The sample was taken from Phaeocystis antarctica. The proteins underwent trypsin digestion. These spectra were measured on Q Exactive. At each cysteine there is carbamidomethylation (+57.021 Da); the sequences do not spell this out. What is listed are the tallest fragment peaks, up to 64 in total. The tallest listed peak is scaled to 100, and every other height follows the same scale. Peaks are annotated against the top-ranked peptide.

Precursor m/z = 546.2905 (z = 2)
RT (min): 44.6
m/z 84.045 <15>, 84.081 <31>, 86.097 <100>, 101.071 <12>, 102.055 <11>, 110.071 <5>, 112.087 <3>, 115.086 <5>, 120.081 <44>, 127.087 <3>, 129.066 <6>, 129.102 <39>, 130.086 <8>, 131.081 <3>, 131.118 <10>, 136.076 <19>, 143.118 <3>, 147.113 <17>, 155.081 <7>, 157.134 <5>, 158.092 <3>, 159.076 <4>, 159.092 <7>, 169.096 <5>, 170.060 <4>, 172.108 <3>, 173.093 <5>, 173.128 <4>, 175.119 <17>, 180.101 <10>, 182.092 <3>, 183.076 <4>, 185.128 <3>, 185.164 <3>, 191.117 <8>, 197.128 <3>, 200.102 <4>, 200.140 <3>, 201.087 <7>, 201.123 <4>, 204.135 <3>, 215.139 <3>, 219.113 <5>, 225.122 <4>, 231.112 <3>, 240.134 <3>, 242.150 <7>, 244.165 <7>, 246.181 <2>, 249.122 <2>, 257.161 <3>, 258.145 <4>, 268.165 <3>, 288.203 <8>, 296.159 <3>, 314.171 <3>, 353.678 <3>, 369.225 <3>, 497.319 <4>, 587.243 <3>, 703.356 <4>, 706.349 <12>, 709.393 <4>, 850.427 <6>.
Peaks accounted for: 147.113 is y1 +K; 244.165 is y4(2+) +LVQ; 200.102 is b2 +QA; 129.102 is y1-H2O; 130.086 is y1-NH3; 257.161 is y2-H2O; 258.145 is y2-NH3; 182.092 is b2-H2O; 183.076 is b2-NH3; 587.243 is b5-H2O; 101.071 is a1; 172.108 is a2; 84.045 is imm. E-H2O; 84.081 is imm. K-NH3; 86.097 is imm. L/I; 102.055 is imm. E; 120.081 is imm. F
Best candidate: QAFEELVQK, 90%
Elemental formula: C49H78N12O16
Calculated monoisotopic mass: 1090.5659 Da
Precursor error: +0.5 ppm
Matched intensity: 56%
Bonds covered: 3 of 8
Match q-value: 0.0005
Source protein: Uncharacterized protein (PANT1444_LOCUS11771, A0A7S0EQ92)
Protein positions: 184-192
Order taken from the database: Q1-A2, F3-E5, L6-Q8